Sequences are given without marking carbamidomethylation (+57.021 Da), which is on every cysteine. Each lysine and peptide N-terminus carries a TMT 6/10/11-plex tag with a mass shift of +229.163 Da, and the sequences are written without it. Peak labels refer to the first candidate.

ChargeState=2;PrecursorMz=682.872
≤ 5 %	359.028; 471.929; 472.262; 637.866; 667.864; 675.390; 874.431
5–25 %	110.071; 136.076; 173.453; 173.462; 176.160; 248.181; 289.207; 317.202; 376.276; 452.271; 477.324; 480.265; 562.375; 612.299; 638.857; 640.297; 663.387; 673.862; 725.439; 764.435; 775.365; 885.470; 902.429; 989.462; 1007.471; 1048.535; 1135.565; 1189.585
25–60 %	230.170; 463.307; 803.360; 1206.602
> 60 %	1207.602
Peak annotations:
- 376.28: y1
- 463.31: y2
- 562.38: y3
- 725.44: y4
- 885.47: y5
- 1048.54: y6
- 317.20: b1
- 480.27: b2
- 640.30: b3
- 803.36: b4
- 902.43: b5
- 989.46: b6
- 289.21: a1
- 452.27: a2
- 612.30: a3
- 775.37: a4
- 874.43: a5
- 673.86: prec-18^2
- 136.08: Y immonium
- 230.17: whole tag
Proposed peptide: SYCYVSK
Certainty: 99%
Calculated monoisotopic mass: 1363.7212 Da
Matched intensity: 55%
Bonds covered: 6 of 6
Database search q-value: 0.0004
Protein: Isopentenyl-diphosphate Delta-isomerase 1 (IDI1, Q13907)
Organism: Homo sapiens
Residues whose order the peaks leave open: none

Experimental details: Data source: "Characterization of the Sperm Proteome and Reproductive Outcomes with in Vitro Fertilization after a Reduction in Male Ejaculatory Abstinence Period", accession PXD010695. Species sampled: Homo sapiens. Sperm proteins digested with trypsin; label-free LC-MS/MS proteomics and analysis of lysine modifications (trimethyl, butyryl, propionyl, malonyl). Recorded for this sample: material: sperm from semen; clinical group: normal. Digest: trypsin. Fragmentation was carried out by HCD, with Orbitrap Fusion as the instrument.